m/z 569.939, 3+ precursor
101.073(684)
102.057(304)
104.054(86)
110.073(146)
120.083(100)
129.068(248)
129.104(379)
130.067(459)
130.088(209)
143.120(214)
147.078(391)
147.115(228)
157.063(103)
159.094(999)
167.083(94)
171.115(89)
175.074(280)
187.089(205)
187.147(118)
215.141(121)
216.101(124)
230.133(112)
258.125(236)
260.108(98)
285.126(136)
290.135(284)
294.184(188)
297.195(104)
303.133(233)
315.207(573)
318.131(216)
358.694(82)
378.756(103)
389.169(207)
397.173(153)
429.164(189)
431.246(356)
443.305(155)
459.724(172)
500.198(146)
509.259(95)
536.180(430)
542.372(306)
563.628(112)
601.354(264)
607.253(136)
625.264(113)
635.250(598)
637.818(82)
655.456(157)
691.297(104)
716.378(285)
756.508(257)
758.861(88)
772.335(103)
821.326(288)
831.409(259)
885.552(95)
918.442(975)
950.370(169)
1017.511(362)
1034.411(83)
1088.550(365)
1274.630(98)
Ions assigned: 147.115 (y1), 294.184 (y2), 431.246 (y3), 601.354 (y5), 716.378 (y6), 358.694 (y6^2), 831.409 (y7), 918.442 (y8), 459.724 (y8^2), 1017.511 (y9), 509.259 (y9^2), 1088.550 (y10), 1274.630 (y11), 637.818 (y11^2), 175.074 (b2), 303.133 (b3), 691.297 (b6), 129.104 (y1-18), 130.088 (y1-17), 758.861 (y13-17^2), 157.063 (b2-18), 285.126 (b3-18), 147.078 (a2), 143.120 (AV-28 internal), 171.115 (AV internal), 216.101 (SQ internal), 230.133 (WA-28 internal), 258.125 (WA internal), 260.108 (QM internal), 290.135 (MW-28 internal), 318.131 (MW internal), 389.169 (MWA internal), 101.073 (imm. Q), 104.054 (imm. M), 110.073 (imm. H), 120.083 (imm. F), 159.094 (imm. W)
Shortlist:
#1 SSQMWAVSDDGIHFK, 99%
Modifications: none
Elemental formula: C75H110N20O24S
Matched intensity: 62%
Cleavages seen: 12 of 14
Precursor neutral mass: 1706.795 Da

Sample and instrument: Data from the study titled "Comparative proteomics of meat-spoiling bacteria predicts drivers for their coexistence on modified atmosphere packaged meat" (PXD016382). The sample: material: bacterial cells; medium: meat simulation medium; time: exponential growth phase. Proteolytic enzyme: trypsin. For these measurements the instrument was Q Exactive HF-X and fragmentation was done by HCD.